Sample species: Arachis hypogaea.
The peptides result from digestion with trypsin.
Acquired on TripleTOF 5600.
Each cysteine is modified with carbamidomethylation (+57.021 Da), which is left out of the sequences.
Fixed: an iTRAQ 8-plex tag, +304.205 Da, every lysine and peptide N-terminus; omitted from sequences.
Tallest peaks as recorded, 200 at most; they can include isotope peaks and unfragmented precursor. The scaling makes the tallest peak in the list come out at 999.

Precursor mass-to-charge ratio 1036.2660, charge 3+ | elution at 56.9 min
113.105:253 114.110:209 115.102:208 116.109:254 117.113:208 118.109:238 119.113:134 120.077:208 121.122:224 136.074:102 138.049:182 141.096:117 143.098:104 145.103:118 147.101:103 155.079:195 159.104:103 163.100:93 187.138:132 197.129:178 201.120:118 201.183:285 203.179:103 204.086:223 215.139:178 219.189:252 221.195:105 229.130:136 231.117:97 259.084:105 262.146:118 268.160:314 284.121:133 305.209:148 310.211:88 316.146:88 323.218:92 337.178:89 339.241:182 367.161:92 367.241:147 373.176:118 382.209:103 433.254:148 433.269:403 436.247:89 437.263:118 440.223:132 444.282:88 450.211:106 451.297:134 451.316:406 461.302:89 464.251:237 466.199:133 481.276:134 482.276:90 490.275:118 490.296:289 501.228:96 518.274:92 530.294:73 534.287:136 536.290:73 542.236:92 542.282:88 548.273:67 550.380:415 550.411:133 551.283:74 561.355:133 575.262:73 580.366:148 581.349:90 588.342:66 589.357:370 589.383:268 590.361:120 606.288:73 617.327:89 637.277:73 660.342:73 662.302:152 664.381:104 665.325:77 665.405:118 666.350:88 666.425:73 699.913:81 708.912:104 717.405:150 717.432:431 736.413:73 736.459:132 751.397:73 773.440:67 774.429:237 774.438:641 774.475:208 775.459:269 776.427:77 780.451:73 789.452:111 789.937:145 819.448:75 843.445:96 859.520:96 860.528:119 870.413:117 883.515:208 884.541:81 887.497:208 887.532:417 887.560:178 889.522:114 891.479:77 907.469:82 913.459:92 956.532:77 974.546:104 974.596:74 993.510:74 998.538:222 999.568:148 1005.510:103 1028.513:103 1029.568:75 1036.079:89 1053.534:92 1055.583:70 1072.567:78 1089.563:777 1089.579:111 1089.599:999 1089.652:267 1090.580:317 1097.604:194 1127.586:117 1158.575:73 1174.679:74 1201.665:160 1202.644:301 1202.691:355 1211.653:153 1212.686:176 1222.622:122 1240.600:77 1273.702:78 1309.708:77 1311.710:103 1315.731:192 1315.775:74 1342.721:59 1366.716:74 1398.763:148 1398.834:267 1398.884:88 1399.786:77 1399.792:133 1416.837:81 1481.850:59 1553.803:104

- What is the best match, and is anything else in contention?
  - QGVQGISDIITIPGLVNVDFADVK, firm, 99%

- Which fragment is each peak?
    451.316 y1
  550.380 y2
  665.405 y3
  736.459 y4
  883.515 y5
  998.538 y6
  1097.604 y7
  1211.653 y8
  789.452 y12++
  433.269 b1
  490.296 b2
  589.357 b3
  717.432 b4
  774.438 b5
  887.532 b6
  974.546 b7
  1089.579 b8
  1202.691 b9
  1315.731 b10
  433.254 y5-H2O++
  780.451 y12-H2O++
  887.497 y14-H2O++
  956.532 b7-H2O
  1072.567 b8-NH3
  1398.763 b11-H2O
  1399.792 b11-NH3
  561.355 a3
  481.276 internal PGLVN
  305.209 whole tag
  113.105 reporter ion
  114.110 reporter ion
  115.102 reporter ion
  116.109 reporter ion
  117.113 reporter ion
  118.109 reporter ion
  119.113 reporter ion
  121.122 reporter ion
  482.276 internal PGLVN iso1
  590.361 b3 iso1

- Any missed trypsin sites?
  Missed cleavages: none.